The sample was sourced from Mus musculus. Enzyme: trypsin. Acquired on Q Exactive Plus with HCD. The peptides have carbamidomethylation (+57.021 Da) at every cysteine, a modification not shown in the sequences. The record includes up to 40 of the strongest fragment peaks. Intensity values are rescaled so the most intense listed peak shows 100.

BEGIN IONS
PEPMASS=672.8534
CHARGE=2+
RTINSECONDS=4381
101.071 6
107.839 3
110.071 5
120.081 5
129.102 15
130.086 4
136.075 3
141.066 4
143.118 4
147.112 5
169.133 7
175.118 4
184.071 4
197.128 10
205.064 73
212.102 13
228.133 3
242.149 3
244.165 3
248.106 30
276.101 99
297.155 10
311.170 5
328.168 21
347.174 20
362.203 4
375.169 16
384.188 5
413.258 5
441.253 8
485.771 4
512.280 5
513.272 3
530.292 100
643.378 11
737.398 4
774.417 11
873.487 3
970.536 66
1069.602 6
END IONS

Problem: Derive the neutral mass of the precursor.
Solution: Subtract 1.00728 from the m/z and multiply the result by 2: 1343.692 Da.

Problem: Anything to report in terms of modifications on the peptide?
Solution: Yes: oxidation on M1.

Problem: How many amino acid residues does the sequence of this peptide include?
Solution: The peptide is 13 residues long.

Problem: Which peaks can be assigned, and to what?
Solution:
y5: 530.292
b3: 276.101
b2: 205.064
y9: 970.536
a3: 248.106
internal PVM: 328.168
a4: 347.174
b4: 375.169
y1-18: 129.102
b3-64: 212.102
y7: 774.417
y6: 643.378
internal VP: 197.128
internal PAQ: 297.155
internal PVMI: 441.253
internal VP-28: 169.133
y10: 1069.602
imm Q: 101.071
y5-18: 512.280
b4-64: 311.170
y1: 147.112
internal PAQS: 384.188
y3: 362.203
y9^2: 485.771
b2-64: 141.066
y1-17: 130.086
y8: 873.487
internal GAV: 228.133

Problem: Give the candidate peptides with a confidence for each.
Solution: M(+15.99)GAVPVMIPAQSK, secure, 99%

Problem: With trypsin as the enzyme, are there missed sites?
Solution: Missed cleavages: none.

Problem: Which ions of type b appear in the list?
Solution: b2, b3 and b4.